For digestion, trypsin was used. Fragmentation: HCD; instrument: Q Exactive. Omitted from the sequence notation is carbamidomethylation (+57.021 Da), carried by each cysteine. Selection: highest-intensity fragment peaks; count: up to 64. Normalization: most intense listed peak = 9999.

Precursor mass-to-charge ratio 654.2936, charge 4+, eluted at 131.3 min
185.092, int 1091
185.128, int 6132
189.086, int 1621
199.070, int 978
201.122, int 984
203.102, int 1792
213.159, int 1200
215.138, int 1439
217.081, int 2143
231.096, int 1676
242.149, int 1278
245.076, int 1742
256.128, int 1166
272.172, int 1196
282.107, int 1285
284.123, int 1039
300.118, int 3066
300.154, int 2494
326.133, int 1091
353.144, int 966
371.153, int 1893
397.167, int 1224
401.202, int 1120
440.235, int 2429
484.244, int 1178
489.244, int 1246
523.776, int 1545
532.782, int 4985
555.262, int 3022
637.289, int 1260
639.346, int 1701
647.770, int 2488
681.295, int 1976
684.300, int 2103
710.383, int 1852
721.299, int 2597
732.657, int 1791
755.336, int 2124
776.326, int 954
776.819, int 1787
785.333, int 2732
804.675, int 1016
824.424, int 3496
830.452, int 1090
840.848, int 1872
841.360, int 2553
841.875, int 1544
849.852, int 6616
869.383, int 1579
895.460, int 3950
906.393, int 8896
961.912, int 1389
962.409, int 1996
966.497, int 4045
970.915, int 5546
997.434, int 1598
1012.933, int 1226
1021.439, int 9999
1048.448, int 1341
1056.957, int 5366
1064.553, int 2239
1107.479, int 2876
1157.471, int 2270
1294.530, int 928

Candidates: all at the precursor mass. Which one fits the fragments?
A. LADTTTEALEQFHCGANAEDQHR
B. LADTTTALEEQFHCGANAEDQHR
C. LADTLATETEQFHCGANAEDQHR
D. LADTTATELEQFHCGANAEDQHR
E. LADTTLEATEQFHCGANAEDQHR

D = LADTTATELEQFHCGANAEDQHR. The counts of b and y ions that match are 18 for A, 18 for B, 16 for C, 21 for D and 17 for E.

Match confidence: almost certain, 99%
Fragment assignments: 185.092 internal TT-H2O, 185.128 b2, 189.086 internal DT-CO, 199.070 internal DT-H2O, 203.102 internal TT, 217.081 internal DT, 231.096 internal TE, 245.076 internal ED, 300.154 b3, 401.202 b4, 440.235 y3, 555.262 y4, 647.770 y11^2, 681.295 y17^3, 684.300 y5, 721.299 y12^2, 755.336 y6, 776.326 y13-H2O^2, 776.819 y13-NH3^2, 785.333 y13^2, 840.848 y14-H2O^2, 849.852 y14^2, 869.383 y7, 906.393 y15^2, 961.912 y16-H2O^2, 962.409 y16-NH3^2, 970.915 y16^2, 997.434 y9, 1012.933 y17-NH3^2, 1021.439 y17^2, 1048.448 y18-NH3^2, 1056.957 y18^2, 1107.479 y19^2, 1157.471 y10, 1294.530 y11